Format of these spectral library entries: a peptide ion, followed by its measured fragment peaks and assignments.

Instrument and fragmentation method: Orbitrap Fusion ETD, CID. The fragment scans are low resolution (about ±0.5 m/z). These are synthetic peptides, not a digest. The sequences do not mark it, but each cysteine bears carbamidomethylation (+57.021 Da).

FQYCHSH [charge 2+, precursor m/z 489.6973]
165.0 9
242.1 6
243.1 5 y2
259.1 15 b2-NH3
276.1 36 b2
277.1 5
352.0 4
380.3 10 y3
381.3 6
394.2 3
397.2 4
398.3 4
404.3 6
406.0 4
407.5 18
408.3 5
410.4 7
411.2 4
416.3 12 y6^2
417.5 6
418.4 5
421.3 5 b3-H2O
431.1 4
435.6 4
439.2 10 b3
440.2 4 b3 13C
441.3 5
442.4 3
444.4 6
446.0 5
447.2 4
451.1 4
452.1 5
453.1 4
454.2 6
455.3 4
457.3 10
458.3 10
459.2 6
459.9 4
461.1 7
462.1 6
463.2 10
464.1 6
466.4 7
467.3 12
468.2 7
469.0 4
470.1 7
471.3 27
472.4 78
474.0 13
474.6 9
475.3 7
476.3 5
477.5 22
478.3 9
479.3 6
480.5 90 p-H2O^2
481.3 46
482.4 5
483.3 24
484.1 9
502.4 5
540.2 15 y4
541.2 5 y4 13C
545.5 4
549.2 5
551.5 6
561.0 8
561.9 4
563.2 4
575.2 4
576.1 8
586.3 6
588.3 4
592.3 5
594.5 8
595.6 5
598.3 4
599.2 4
603.5 4
609.5 4
617.5 4
620.2 5
626.4 4
631.3 5
632.3 10
633.3 6
640.5 4
660.5 4
661.4 4
665.3 4
668.3 4
669.3 4
685.4 7
703.3 100 y5
704.2 31 y5 13C
736.3 5 b5
823.3 7 b6
How sure: 99%

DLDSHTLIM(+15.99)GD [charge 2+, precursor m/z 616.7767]
191.1 6 y2
201.1 4 a2
205.1 4
226.1 5
229.1 4 b2
244.2 4
261.1 3
274.0 6
320.1 5 y3-H2O
329.2 9
338.1 52 y3
339.1 7
357.1 24
358.2 5
389.1 9
451.2 26 y4
452.3 5 y4 13C
465.3 8
470.3 8
485.2 4
486.3 3
488.3 4
489.7 6
490.5 4
494.0 5
499.0 3
502.4 6
503.2 3
507.9 11
509.2 3
512.9 15 b9-H2O^2
521.8 72 b9^2
527.4 3
529.2 4
530.2 3
531.3 4
536.3 5
539.3 5
541.3 11 b10-H2O^2
542.2 11
544.1 4
546.1 6
550.4 37 b10^2 or y10-H2O^2
552.5 4
553.4 3
559.4 7
560.4 6
561.4 3
564.2 5 y5
566.4 4
567.3 3
568.3 7 b5
571.2 3
572.4 5
573.5 6
575.8 5
578.9 3
580.1 5
581.2 5
584.7 23
585.6 7
588.4 9
589.3 4
590.5 5
594.6 8
595.7 4
596.6 3
597.4 3
598.3 30
599.2 23
600.3 8
601.6 7
602.7 8
604.5 7
607.6 49 p-H2O^2
608.3 20
609.4 4
610.4 8
669.4 3 b6
710.3 3
746.4 5
758.3 3
764.3 7 b7-H2O
782.3 30 b7
783.4 6 b7 13C
803.5 7
804.4 3
815.6 3
867.5 4
874.7 5
877.5 3 b8-H2O
889.4 6 y8
895.4 100 b8
896.4 22 b8 13C
929.4 6
986.5 5 y9-H2O
1004.4 13 y9
1005.4 5 y9 13C
1042.5 32 b9
1043.5 8 b9 13C
How sure: 99%